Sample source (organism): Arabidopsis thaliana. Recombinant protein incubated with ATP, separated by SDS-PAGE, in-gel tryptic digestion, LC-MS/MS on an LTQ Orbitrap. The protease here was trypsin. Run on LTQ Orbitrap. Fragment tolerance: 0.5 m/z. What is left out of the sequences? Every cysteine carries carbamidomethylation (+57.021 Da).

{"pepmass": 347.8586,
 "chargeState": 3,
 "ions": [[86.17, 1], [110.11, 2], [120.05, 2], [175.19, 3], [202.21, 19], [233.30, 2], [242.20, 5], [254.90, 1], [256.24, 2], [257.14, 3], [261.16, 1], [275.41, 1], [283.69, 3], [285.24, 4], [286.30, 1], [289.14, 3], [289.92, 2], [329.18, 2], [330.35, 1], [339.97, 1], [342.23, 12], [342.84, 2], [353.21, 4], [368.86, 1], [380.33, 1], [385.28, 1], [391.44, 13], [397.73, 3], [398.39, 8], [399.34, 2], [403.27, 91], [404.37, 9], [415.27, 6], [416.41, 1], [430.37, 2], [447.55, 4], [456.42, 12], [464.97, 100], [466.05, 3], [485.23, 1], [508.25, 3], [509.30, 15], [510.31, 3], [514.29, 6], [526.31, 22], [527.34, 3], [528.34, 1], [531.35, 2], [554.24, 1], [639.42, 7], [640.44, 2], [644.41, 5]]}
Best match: IFHLQPMR 0.50 / LFHLQPMR 0.50
I/L variants: identical fragment masses.
Measured neutral mass: 1040.554 Da
Explained peaks, taking the likeliest candidate: 175.19 [y1+]; 403.27 [y3+]; 202.21 [y3++]; 531.35 [y4+]; 644.41 [y5+]; 391.44 [y6++]; 464.97 [y7++]; 398.39 [b3+]; 639.42 [b5+]; 289.14 [y2-NH3+]; 514.29 [y4-NH3+]; 456.42 [y7-NH3++]; 342.23 [precursor-H2O+++]; 399.34 [b3+ isotope]; 404.37 [y3+ isotope]; 640.44 [b5+ isotope]